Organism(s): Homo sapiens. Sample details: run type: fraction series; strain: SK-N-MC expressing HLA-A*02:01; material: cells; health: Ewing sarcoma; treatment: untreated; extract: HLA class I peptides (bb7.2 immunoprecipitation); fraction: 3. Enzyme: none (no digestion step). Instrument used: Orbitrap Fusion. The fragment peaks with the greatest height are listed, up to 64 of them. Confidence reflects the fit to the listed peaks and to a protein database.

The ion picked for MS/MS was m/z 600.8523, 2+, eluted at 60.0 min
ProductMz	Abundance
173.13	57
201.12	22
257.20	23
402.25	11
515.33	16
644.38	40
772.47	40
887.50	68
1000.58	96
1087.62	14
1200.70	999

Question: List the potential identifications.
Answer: SILDKEINRL - high

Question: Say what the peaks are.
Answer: a2 at 173.13; b2 at 201.12; y3 at 402.25; y4 at 515.33; y5 at 644.38; y6 at 772.47; y7 at 887.50; y8 at 1000.58; p at 1200.70

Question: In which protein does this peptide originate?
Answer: Structural maintenance of chromosomes protein 6 (SMC6, Q96SB8), residues 865 to 874.

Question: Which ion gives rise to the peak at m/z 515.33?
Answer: m/z 515.33 corresponds to y4, i.e. the last 4 residues (INRL), charge 1+.